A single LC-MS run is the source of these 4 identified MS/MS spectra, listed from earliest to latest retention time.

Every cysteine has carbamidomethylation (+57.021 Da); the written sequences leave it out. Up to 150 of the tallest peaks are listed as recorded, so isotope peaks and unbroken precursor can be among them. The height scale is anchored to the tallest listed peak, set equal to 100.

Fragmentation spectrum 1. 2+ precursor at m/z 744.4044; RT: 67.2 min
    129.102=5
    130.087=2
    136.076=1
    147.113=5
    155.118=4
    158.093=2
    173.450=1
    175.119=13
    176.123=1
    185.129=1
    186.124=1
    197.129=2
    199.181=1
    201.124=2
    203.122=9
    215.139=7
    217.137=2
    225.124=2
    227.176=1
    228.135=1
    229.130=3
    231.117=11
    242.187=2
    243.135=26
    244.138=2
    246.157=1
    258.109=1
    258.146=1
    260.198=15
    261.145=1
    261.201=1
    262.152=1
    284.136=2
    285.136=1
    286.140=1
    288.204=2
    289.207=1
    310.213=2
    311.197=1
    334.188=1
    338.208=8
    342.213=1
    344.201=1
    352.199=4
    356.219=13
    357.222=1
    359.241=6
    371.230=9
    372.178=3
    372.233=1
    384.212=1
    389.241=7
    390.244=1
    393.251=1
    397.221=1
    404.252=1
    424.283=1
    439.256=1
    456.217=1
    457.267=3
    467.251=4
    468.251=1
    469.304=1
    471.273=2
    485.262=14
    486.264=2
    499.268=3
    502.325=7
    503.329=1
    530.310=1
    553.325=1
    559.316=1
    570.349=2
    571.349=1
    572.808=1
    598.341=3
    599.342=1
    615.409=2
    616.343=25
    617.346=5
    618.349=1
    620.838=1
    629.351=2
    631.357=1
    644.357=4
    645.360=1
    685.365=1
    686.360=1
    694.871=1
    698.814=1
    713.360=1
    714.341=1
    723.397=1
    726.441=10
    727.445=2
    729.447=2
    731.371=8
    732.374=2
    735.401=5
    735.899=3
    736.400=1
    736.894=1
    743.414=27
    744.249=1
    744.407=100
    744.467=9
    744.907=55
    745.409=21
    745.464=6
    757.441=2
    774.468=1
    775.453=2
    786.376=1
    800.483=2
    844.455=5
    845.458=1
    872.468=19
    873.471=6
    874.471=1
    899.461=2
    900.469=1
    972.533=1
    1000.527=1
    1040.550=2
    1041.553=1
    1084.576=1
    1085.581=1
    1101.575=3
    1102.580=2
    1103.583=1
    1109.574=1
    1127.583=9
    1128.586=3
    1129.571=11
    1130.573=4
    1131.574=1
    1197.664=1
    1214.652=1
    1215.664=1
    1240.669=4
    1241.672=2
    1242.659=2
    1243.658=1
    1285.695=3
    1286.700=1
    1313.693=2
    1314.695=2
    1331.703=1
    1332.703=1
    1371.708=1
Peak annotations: y1-NH3 (158.093) | y1 (175.119) | y1 13C (176.123) | internal-IA (185.129) | internal-IS (201.124) | a2 (203.122) | internal-EI-CO (215.139) | internal-EI-H2O (225.124) | y2-NH3 (229.130) | b2 (231.117) | internal-EI (243.135) | internal-EI 13C (244.138) | y2 (246.157) | internal-GAE (258.109) | internal-ISG (258.146) | internal-LN(+0.98)G (286.140) | y3-NH3 (342.213) | b3 (344.201) | y3 (359.241) | y5 (559.316) | y11++ (572.808) | y6 (616.343) | y6 13C (617.346) | y6 13C2 (618.349) | y12-NH3++ (620.838) | y12++ (629.351) | b6 (644.357) | b6 13C (645.360) | y13-NH3++ (686.360) | y13++ (694.871) | y7-H2O (713.360) | y7-NH3 (714.341) | a7 (729.447) | y7 (731.371) | y7 13C (732.374) | precursor-H2O++ (735.401) | precursor-H2O++ 13C (735.899) | precursor-H2O++ 13C2 (736.400) | precursor++ (744.407) | precursor++ 13C (744.907) | precursor++ 13C2 (745.409) | b7 (757.441) | y8 (844.455) | y8 13C (845.458) | b8 (872.468) | b8 13C (873.471) | b8 13C2 (874.471) | a10 (972.533) | b10 (1000.527) | y10-NH3 (1040.550) | y10-NH3 13C (1041.553) | a11 (1101.575) | a11 13C (1102.580) | a11 13C2 (1103.583) | y11-NH3 (1127.583) | y11-NH3 13C (1128.586) | b11 (1129.571) | b11 13C (1130.573) | b11 13C2 (1131.574) | a12 (1214.652) | a12 13C (1215.664) | y12-NH3 (1240.669) | y12-NH3 13C (1241.672) | b12 (1242.659) | b12 13C (1243.658) | a13 (1285.695) | a13 13C (1286.700) | b13 (1313.693) | b13 13C (1314.695) | y13-NH3 (1371.708)
Suggested sequence: VMISGRLN(+0.98)GAEIAR
Confidence in the match: high, 99%
Competing matches: none in contention
Modified residues: deamidation on N8
Backbone bonds with an ion: 11 of 13
Measured neutral mass: 1486.794 Da

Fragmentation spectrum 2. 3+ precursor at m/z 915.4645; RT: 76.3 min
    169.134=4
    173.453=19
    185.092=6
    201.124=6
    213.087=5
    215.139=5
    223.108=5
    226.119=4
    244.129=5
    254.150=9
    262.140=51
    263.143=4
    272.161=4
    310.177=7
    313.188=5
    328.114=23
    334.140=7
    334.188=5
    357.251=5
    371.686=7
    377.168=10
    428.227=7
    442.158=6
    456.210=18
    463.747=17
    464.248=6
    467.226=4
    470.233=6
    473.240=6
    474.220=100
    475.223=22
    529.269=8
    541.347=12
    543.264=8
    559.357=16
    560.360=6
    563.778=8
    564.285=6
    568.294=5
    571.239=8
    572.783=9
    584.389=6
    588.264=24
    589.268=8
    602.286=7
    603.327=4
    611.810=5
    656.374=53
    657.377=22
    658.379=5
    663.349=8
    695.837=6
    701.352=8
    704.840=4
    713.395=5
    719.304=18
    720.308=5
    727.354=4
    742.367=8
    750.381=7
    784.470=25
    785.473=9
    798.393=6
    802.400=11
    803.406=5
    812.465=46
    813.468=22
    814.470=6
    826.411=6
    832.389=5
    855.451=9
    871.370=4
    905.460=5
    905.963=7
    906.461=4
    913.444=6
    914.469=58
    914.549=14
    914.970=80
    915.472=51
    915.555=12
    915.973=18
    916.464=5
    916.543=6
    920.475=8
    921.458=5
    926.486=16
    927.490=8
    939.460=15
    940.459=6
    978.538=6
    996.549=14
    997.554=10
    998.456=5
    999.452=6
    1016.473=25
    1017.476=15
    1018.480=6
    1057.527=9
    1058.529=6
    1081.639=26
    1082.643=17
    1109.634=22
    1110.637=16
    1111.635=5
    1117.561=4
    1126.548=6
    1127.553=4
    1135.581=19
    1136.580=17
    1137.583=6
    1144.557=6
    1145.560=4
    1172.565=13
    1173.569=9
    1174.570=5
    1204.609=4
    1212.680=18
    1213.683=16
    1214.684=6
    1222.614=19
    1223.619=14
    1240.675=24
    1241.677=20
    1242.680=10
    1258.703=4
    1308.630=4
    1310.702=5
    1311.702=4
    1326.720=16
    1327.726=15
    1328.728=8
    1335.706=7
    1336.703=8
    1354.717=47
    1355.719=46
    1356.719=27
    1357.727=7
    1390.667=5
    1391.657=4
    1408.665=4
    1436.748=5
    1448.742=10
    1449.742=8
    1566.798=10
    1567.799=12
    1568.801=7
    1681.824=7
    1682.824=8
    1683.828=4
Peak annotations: y2 (310.177) | internal-AQL (313.188) | internal-PVH (334.188) | b7++ (371.686) | b8++ (428.227) | y3-NH3 (456.210) | b9++ (463.747) | b9++ 13C (464.248) | internal-HTVE (467.226) | y7++ (470.233) | y3 (473.240) | b10++ (529.269) | b5 (543.264) | b11-H2O++ (563.778) | y9++ (568.294) | b11++ (572.783) | y4 (602.286) | y10++ (611.810) | internal-PVHTVE (663.349) | b13-H2O++ (695.837) | y5 (701.352) | b13++ (704.840) | b7 (742.367) | y6 (802.400) | y6 13C (803.406) | b8 (855.451) | b9 (926.486) | b9 13C (927.490) | y7 (939.460) | y7 13C (940.459) | b10 (1057.527) | b10 13C (1058.529) | y9-H2O (1117.561) | b11-H2O (1126.548) | b11-H2O 13C (1127.553) | y9 (1135.581) | y9 13C (1136.580) | y9 13C2 (1137.583) | b11 (1144.557) | b11 13C (1145.560) | y10-H2O (1204.609) | y10 (1222.614) | y10 13C (1223.619) | y11 (1335.706) | y11 13C (1336.703) | b13-H2O (1390.667) | b13 (1408.665) | y12 (1436.748)
Suggested sequence: KYGGHAQLAMSYTISPVHTVEYYK at M+1
Confidence in the match: fairly high, 90%
Competing matches: none in contention
Modified residues: none
Backbone bonds with an ion: 16 of 23
Measured neutral mass: 2743.372 Da (M+1 peak)

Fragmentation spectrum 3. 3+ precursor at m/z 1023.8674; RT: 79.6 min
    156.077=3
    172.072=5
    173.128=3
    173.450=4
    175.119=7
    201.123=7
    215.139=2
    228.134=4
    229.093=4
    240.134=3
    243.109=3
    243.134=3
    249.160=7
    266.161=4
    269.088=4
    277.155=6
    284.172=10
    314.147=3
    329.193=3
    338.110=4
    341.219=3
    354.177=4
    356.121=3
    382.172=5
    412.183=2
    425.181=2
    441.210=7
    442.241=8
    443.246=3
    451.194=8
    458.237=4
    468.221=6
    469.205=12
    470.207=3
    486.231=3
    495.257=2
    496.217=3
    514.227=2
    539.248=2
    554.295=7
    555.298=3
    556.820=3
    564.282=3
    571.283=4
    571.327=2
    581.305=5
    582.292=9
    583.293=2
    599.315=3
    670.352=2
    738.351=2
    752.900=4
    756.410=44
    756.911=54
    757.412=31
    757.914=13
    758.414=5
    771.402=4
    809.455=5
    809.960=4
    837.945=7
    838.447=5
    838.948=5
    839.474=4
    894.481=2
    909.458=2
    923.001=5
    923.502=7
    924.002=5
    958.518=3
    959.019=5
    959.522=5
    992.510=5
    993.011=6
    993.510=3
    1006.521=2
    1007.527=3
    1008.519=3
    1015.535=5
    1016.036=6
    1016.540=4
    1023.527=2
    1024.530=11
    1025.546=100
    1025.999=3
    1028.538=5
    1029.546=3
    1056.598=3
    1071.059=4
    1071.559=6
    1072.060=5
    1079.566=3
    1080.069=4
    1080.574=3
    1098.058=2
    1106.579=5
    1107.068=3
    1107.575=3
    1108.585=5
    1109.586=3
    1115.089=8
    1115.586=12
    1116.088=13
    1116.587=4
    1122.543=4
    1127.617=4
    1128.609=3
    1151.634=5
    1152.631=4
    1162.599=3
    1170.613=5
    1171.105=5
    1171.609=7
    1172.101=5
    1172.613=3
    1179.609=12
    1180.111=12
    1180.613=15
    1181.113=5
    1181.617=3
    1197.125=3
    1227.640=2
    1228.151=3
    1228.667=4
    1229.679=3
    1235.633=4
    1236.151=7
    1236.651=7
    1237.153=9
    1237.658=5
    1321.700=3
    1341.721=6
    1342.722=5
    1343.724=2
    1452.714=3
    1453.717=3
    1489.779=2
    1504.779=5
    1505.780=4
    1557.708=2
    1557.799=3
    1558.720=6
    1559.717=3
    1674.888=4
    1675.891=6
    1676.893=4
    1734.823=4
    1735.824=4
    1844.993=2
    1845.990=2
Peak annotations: a2 (173.128) | b2 (201.123) | internal-GGL (228.134) | internal-GNG (229.093) | b3-H2O (240.134) | internal-NAG (243.109) | y2-H2O (266.161) | y2 (284.172) | internal-AQN (314.147) | internal-GGLI (341.219) | b4-H2O (354.177) | b5-NH3 (412.183) | internal-EGTH (425.181) | y4 (442.241) | y4 13C (443.246) | a6 (458.237) | b6-H2O (468.221) | b6-NH3 (469.205) | b6-NH3 13C (470.207) | b6 (486.231) | y5 (571.283) | b7-H2O (581.305) | b7-NH3 (582.292) | b7-NH3 13C (583.293) | b7 (599.315) | y6 (670.352) | y14++ (752.900) | y7 (771.402) | y16++ (837.945) | y16++ 13C (838.447) | y16++ 13C2 (838.948) | y17++ (894.481) | y18++ (923.001) | y18++ 13C (923.502) | y18++ 13C2 (924.002) | y19++ (958.518) | y19++ 13C (959.019) | y19++ 13C2 (959.522) | y20++ (1015.535) | y20++ 13C (1016.036) | y20++ 13C2 (1016.540) | y10 (1028.538) | y10 13C (1029.546) | y21-NH3++ (1071.059) | y21-NH3++ 13C (1071.559) | y21-NH3++ 13C2 (1072.060) | y21++ (1079.566) | y21++ 13C (1080.069) | y21++ 13C2 (1080.574) | y22-NH3++ (1106.579) | y22++ (1115.089) | y22++ 13C (1115.586) | y22++ 13C2 (1116.088) | y22++ 13C3 (1116.587) | y23-H2O++ (1170.613) | y23-H2O++ 13C (1171.105) | y23-H2O++ 13C2 (1171.609) | y23-H2O++ 13C3 (1172.101) | y23++ (1179.609) | y23++ 13C (1180.111) | y23++ 13C2 (1180.613) | y23++ 13C3 (1181.113) | y24-NH3++ (1227.640) | y24-NH3++ 13C (1228.151) | y24++ (1236.151) | y24++ 13C (1236.651) | y24++ 13C2 (1237.153) | y24++ 13C3 (1237.658) | y13 (1341.721) | y13 13C (1342.722) | y13 13C2 (1343.724) | y14 (1504.779) | y14 13C (1505.780) | y16 (1674.888) | y16 13C (1675.891) | y16 13C2 (1676.893) | y18 (1844.993) | y18 13C (1845.990)
Suggested sequence: LSGNGGLIEAQNAGIGLYGNK(+14.02)GTVTVEGTHK
Confidence in the match: fairly high, 85%
Competing matches: none in contention
Modified residues: methylation on K21
Backbone bonds with an ion: 19 of 30
Measured neutral mass: 3068.580 Da

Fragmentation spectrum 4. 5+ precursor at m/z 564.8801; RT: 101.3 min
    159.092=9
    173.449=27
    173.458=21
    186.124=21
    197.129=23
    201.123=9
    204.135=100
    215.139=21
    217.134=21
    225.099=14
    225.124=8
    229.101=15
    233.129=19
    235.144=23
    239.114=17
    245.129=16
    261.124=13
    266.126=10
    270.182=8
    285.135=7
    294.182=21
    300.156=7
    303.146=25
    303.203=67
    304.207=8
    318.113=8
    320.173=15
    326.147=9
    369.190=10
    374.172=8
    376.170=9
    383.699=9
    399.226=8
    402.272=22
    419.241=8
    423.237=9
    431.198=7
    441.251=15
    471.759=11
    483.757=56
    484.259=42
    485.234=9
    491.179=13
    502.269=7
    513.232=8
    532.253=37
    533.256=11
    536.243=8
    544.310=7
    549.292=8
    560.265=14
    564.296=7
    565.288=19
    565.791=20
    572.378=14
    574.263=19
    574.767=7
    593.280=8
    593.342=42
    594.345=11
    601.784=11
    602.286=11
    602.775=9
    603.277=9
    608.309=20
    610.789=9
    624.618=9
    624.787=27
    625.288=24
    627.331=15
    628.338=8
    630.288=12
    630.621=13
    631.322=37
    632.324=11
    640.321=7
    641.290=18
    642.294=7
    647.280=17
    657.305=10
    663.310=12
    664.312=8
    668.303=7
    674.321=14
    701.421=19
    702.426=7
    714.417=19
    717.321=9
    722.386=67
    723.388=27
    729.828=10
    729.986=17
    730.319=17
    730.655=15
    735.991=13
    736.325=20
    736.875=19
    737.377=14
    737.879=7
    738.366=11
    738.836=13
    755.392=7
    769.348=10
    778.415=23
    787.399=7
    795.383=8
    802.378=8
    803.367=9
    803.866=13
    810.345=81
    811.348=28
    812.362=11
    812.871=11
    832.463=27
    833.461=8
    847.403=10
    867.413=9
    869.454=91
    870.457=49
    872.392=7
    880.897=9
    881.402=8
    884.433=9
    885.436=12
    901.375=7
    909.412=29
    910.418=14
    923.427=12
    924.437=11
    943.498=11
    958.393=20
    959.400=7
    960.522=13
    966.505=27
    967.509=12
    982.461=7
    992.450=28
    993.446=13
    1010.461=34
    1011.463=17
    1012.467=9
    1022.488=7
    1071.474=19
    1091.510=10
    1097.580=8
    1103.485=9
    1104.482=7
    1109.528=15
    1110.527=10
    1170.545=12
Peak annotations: y2-H2O (186.124) | y2 (204.135) | a2 (235.144) | b2-H2O (245.129) | internal-GLV (270.182) | internal-EGL (300.156) | y3 (303.203) | y3 13C (304.207) | internal-MEG (318.113) | internal-SHT (326.147) | internal-RPD (369.190) | internal-PMF (376.170) | internal-EGLV (399.226) | y4 (402.272) | b3 (419.241) | internal-MEGL (431.198) | y9-H2O++ (471.759) | internal-PDYD (491.179) | internal-PMFH (513.232) | internal-YRPD (532.253) | internal-YRPD 13C (533.256) | y10++ (549.292) | y6 (572.378) | b5 (631.322) | b5 13C (632.324) | internal-PMFHQ (641.290) | internal-PMFHQ 13C (642.294) | b16+++ (663.310) | b11++ (674.321) | y7 (701.421) | y7 13C (702.426) | y13++ (736.875) | y13++ 13C (737.377) | y13++ 13C2 (737.879) | y14++ (787.399) | y8 (832.463) | y8 13C (833.461) | b7 (909.412) | b7 13C (910.418) | y9-NH3 (943.498) | y9 (960.522) | b8 (1022.488) | b9-H2O (1091.510) | y10 (1097.580) | b9 (1109.528) | b9 13C (1110.527)
Suggested sequence: VYRPDYDISHTPMFHQMEGLVVGK at M+1
Confidence in the match: high, 99%
Competing matches: none in contention
Modified residues: none
Backbone bonds with an ion: 15 of 23
Measured neutral mass: 2819.364 Da (M+1 peak)

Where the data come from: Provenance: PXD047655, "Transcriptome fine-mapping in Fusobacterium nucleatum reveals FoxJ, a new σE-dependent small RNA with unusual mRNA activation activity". Sample source (organism): Fusobacterium nucleatum subsp. nucleatum ATCC 23726. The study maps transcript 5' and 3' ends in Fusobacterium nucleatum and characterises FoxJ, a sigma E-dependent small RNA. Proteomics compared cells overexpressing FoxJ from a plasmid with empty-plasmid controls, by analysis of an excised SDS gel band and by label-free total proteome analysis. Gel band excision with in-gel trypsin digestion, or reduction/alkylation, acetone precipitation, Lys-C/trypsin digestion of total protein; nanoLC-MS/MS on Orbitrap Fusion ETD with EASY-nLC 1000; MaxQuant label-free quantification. Proteins were proteolysed with trypsin. Acquired on Orbitrap Fusion with HCD.